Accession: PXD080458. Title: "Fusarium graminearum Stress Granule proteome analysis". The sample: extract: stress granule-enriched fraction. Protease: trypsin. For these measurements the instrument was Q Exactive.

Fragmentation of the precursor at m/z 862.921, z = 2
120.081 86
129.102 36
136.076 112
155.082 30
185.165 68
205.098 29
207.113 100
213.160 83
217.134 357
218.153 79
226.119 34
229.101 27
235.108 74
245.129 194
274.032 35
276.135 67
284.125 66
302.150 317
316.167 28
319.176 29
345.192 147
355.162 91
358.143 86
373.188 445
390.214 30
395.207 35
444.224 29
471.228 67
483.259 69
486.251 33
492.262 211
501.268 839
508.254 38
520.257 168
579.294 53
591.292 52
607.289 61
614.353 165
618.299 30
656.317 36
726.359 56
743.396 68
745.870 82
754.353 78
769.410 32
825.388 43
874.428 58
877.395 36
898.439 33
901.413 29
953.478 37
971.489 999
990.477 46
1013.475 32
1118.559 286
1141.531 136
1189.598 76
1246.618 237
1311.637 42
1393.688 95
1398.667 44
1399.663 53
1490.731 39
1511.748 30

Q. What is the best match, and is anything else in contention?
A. YAPFGAFPMELPGEAK
Confidence: 99%
Lower-ranked matches: none

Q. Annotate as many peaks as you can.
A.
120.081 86 Imm-F
129.102 36 y1-H2O
136.076 112 Imm-Y
155.082 30 internal PG
185.165 68 unassigned
205.098 29 internal FG
207.113 100 a2
213.160 83 unassigned
217.134 357 internal PF-CO
218.153 79 y2
226.119 34 unassigned
229.101 27 internal PM
235.108 74 b2
245.129 194 internal PF
274.032 35 unassigned
276.135 67 internal FGA
284.125 66 internal PGE
302.150 317 internal PFG
316.167 28 internal APF
319.176 29 unassigned
345.192 147 unassigned
355.162 91 internal PGEA
358.143 86 internal PME
373.188 445 internal APFG
390.214 30 unassigned
395.207 35 unassigned
444.224 29 unassigned
471.228 67 internal PMEL
483.259 69 y5-H2O
486.251 33 y9^2+
492.262 211 unassigned
501.268 839 y5
508.254 38 unassigned
520.257 168 internal PFGAF
579.294 53 a6
591.292 52 unassigned
607.289 61 b6
614.353 165 y6
618.299 30 unassigned
656.317 36 unassigned
726.359 56 a7
743.396 68 y7
745.870 82 y14^2+
754.353 78 b7
769.410 32 unassigned
825.388 43 unassigned
874.428 58 y8
877.395 36 unassigned
898.439 33 unassigned
901.413 29 unassigned
953.478 37 y9-H2O
971.489 999 y9
990.477 46 unassigned
1013.475 32 unassigned
1118.559 286 y10
1141.531 136 unassigned
1189.598 76 y11
1246.618 237 y12
1311.637 42 unassigned
1393.688 95 y13
1398.667 44 unassigned
1399.663 53 unassigned
1490.731 39 y14
1511.748 30 unassigned